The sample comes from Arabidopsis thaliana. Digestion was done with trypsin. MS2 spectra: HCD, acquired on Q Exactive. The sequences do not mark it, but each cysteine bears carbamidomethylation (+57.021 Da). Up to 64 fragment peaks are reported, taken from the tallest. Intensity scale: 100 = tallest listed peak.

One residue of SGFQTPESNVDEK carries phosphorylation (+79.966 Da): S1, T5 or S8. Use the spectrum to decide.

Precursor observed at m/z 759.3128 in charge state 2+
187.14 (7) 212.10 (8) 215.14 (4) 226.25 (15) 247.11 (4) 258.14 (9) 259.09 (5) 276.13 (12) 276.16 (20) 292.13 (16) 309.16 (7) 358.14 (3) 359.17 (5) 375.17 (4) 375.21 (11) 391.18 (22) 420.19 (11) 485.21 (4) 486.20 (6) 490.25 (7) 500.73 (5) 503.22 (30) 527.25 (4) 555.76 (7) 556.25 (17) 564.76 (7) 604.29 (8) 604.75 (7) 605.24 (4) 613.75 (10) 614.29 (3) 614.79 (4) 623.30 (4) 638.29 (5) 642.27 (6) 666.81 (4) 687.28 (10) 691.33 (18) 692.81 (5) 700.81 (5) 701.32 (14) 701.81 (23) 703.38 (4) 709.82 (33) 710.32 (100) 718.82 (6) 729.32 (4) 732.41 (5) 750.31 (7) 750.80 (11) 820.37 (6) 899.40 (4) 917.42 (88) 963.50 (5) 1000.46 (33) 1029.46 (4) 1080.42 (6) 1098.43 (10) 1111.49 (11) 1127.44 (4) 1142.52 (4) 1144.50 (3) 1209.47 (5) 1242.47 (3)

The modified site is T5, giving SGFQT[+79.9663]PESNVDEK. T5 fits y(6) at 691.33, y(7) at 820.37 and y(8) at 917.42; the alternative, S8, fails to. The assignment to T5 agrees with b(3) at 292.13, b(4) at 420.19 and y(11) 2+ at 687.28, while the assignment to S1 does not.

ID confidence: 0.99
Explained peaks:
| m/z | ion |
|---|---|
| 258.14 | y(2)-H2O |
| 276.13 | FQ internal |
| 276.16 | y(2) |
| 292.13 | b(3) |
| 391.18 | y(3) |
| 420.19 | b(4) |
| 490.25 | y(4) |
| 500.73 | y(9)-H3PO4 2+ |
| 503.22 | b(5)-H3PO4 |
| 527.25 | PESNV internal |
| 564.76 | y(10)-H3PO4 2+ |
| 604.29 | y(5) |
| 604.75 | y(10)-H2O 2+ |
| 605.24 | y(10)-NH3 2+ |
| 613.75 | y(10) 2+ |
| 638.29 | y(11)-H3PO4 2+ |
| 642.27 | PESNVD internal |
| 666.81 | y(12)-H3PO4 2+ |
| 687.28 | y(11) 2+ |
| 691.33 | y(6) |
| 710.32 | prec-H3PO4 2+ |
| 729.32 | b(7)-H3PO4 |
| 750.31 | prec-H2O 2+ |
| 750.80 | prec-NH3 2+ |
| 820.37 | y(7) |
| 899.40 | y(8)-H2O |
| 917.42 | y(8) |
| 1000.46 | y(9)-H3PO4 |
| 1029.46 | b(10)-H3PO4 |
| 1080.42 | y(9)-H2O |
| 1098.43 | y(9) |
| 1127.44 | b(10) |
| 1144.50 | b(11)-H3PO4 |
| 1209.47 | y(10)-NH3 |
| 1242.47 | b(11) |